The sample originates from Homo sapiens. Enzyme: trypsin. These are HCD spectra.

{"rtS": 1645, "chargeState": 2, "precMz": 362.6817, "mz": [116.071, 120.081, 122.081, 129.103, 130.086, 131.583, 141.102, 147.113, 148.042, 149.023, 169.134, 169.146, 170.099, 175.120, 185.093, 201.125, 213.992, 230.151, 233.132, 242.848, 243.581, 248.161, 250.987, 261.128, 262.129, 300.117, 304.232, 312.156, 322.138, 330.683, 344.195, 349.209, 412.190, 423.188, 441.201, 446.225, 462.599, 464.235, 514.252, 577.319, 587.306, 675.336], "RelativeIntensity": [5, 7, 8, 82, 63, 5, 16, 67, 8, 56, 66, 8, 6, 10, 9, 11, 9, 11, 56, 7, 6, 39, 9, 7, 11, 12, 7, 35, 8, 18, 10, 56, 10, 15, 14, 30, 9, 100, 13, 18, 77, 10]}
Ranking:
- M(ox)IDTTK | 0.99
Elemental formula: C29H53N7O12S
Calculated monoisotopic mass: 723.3473 Da
Error: +2.1 ppm
Explained intensity: 58%
Cleavages seen: 5 of 5
Protein: Guanylate-binding protein 6 (GBP6, Q6ZN66)
Organism: Homo sapiens
Observed mass: 723.349 Da
Assignments: 147.11 = y1, 248.16 = y2, 349.21 = y3, 464.24 = y4, 577.32 = y5, 261.13 = b2, 129.10 = y1-H2O, 130.09 = y1-NH3, 230.15 = y2-H2O, 446.23 = y4-H2O, 312.16 = b3-CH4SO, 514.25 = b5-CH4SO, 233.13 = a2, 330.68 = precursor-CH4SO++